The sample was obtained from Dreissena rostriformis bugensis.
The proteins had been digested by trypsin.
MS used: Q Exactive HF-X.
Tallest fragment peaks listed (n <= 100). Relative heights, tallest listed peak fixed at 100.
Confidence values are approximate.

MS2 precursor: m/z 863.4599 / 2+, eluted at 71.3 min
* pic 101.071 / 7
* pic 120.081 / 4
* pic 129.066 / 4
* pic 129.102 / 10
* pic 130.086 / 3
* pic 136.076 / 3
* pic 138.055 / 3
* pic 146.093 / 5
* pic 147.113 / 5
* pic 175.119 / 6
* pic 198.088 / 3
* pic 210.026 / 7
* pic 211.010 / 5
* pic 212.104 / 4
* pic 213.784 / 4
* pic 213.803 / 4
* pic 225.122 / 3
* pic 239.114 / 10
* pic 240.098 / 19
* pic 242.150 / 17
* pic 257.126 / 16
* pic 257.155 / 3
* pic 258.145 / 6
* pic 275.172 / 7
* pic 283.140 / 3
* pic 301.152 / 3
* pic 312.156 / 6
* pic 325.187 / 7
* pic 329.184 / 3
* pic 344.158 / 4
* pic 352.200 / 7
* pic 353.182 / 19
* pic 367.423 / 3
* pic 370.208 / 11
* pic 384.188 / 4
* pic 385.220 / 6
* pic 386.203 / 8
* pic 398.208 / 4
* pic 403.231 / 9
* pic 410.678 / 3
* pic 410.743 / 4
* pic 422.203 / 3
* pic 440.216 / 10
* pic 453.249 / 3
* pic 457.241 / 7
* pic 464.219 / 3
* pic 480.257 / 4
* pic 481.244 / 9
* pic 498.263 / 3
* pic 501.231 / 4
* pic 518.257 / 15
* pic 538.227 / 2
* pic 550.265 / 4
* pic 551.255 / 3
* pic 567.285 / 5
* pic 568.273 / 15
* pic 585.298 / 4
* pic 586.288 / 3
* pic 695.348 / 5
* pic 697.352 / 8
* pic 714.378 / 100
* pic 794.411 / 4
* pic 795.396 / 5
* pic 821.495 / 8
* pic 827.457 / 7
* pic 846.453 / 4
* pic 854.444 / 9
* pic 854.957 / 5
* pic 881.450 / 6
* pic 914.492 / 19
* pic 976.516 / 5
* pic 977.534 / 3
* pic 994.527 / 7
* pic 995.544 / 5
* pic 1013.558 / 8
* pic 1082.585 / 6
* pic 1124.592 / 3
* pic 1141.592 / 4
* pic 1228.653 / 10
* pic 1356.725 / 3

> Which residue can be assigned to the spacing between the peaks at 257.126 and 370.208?
The gap amounts to 113.082; the matching residue is leucine or isoleucine (L/I) at residue mass 113.084.

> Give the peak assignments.
  147.11 y1
  275.17 y2
  403.23 y3
  518.26 y4
  714.38 y6
  827.46 y7
  914.49 y8
  1013.56 y9
  1228.65 y11
  1356.73 y12
  257.13 b2
  370.21 b3
  498.26 b4
  585.30 b5
  129.10 y1-H2O
  130.09 y1-NH3
  258.15 y2-NH3
  385.22 y3-H2O
  386.20 y3-NH3
  501.23 y4-NH3
  697.35 y6-NH3
  995.54 y9-H2O
  1124.59 y10-NH3
  239.11 b2-H2O
  240.10 b2-NH3
  352.20 b3-H2O
  353.18 b3-NH3
  480.26 b4-H2O
  481.24 b4-NH3
  567.29 b5-H2O
  568.27 b5-NH3
  695.35 b6-H2O
  794.41 b7-H2O
  795.40 b7-NH3
  881.45 b8-H2O
  994.53 b9-H2O
  101.07 a1
  854.44 p-H2O^2+
  854.96 p-NH3^2+
  242.15 internal QL
  312.16 internal PVD
  329.18 internal LQS
  344.16 internal QSQ
  440.22 internal PVDQ
  457.24 internal QLQS

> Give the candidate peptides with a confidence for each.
{"QQLQSQVSIPVDQQK": "high, 99%"}

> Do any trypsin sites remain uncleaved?
Missed cleavages: none.

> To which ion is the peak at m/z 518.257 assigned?
Peak m/z 518.257 -> y4: the last 4 residues (DQQK), charge 1+.